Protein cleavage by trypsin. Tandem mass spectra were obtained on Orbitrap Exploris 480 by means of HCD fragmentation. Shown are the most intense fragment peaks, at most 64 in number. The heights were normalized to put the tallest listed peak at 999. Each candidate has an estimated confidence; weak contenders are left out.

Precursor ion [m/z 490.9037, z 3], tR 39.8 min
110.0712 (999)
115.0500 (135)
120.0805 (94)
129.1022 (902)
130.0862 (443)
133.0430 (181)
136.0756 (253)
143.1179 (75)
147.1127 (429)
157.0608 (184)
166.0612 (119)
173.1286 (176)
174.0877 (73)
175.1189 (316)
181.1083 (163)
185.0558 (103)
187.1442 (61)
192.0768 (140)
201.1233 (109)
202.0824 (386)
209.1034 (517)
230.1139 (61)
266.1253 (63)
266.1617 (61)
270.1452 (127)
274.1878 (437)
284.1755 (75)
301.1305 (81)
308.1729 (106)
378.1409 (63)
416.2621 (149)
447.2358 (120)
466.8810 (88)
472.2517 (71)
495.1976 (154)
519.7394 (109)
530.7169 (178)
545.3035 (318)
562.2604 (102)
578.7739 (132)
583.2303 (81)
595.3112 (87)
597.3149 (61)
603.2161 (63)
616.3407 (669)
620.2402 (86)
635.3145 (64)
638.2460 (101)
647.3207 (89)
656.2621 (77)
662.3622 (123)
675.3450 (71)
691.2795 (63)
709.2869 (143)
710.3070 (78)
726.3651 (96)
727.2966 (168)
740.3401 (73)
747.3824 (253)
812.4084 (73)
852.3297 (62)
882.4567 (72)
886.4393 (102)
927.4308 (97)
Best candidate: SNLTQDHLDYHK
Probability correct: 0.99
Also possible: -
Modifications: none; Formula: C63H95N19O22; Calculated mass: 1469.6899 Da; Cleavages seen: 9 of 11
Peak labels:
immonium H 110.0712
y1-H2O 129.1022
y1-NH3 130.0862
immonium Y 136.0756
y1 147.1127
a2 174.0877
b2-NH3 185.0558
b2 202.0824
y2-H2O 266.1617
y2 284.1755
y3 447.2358
y8-NH3 2+ 519.7394
y4 562.2604
y9 2+ 578.7739
y10 2+ 635.3145
y5 675.3450
y6 812.4084
y7 927.4308